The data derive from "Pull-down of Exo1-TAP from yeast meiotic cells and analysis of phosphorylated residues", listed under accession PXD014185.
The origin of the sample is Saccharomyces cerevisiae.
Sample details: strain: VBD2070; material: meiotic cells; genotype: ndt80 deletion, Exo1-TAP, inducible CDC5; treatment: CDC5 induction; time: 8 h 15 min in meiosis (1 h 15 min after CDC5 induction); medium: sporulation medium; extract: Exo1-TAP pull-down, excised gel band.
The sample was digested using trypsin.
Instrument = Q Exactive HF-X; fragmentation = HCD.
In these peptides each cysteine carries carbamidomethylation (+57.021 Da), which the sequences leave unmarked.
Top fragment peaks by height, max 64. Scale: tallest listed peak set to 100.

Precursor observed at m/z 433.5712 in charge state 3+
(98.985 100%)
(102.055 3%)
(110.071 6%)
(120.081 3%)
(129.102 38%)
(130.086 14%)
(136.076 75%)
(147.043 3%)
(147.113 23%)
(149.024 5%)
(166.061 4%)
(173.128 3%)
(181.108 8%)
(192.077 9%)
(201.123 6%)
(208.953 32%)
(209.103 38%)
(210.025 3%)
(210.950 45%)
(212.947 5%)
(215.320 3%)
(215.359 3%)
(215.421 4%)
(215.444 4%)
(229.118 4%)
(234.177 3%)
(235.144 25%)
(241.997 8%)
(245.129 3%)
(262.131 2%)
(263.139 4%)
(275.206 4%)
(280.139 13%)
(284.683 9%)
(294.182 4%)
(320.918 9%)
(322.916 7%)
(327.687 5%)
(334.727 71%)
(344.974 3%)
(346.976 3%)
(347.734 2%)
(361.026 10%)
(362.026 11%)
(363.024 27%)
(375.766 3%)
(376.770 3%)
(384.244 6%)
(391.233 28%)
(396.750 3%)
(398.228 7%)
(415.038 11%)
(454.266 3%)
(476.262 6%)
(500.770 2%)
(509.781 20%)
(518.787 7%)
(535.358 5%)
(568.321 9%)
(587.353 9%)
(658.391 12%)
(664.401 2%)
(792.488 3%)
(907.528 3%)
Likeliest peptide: YVEDKEFLKK
Estimated probability: 99%
Alternatives: -
Elemental formula: C61H95N13O18
Matched intensity: 30%
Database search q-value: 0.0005
Protein: Glycogen phosphorylase (GPH1, P06738)
Protein positions: 580-589
Species: Saccharomyces cerevisiae
Order not fixed by the main ion series: F7-L8
Matched peaks: 147.113 is y1; 275.206 is y2; 535.358 is y4; 664.401 is y5; 396.750 is y6^2; 907.528 is y7; 454.266 is y7^2; 518.787 is y8^2; 568.321 is y9^2; 263.139 is b2; 129.102 is y1-H2O; 130.086 is y1-NH3; 509.781 is y8-H2O^2; 245.129 is b2-H2O; 235.144 is a2; 102.055 is immonium E; 120.081 is immonium F; 136.076 is immonium Y
Probable co-eluting peptide: AHAPVPFK, charge 2, m/z 433.75; its peaks: 209.103 is b2; 280.139 is b3; 294.182 is y2; 391.233 is y3; 476.262 is b5; 587.353 is y5; 658.391 is y6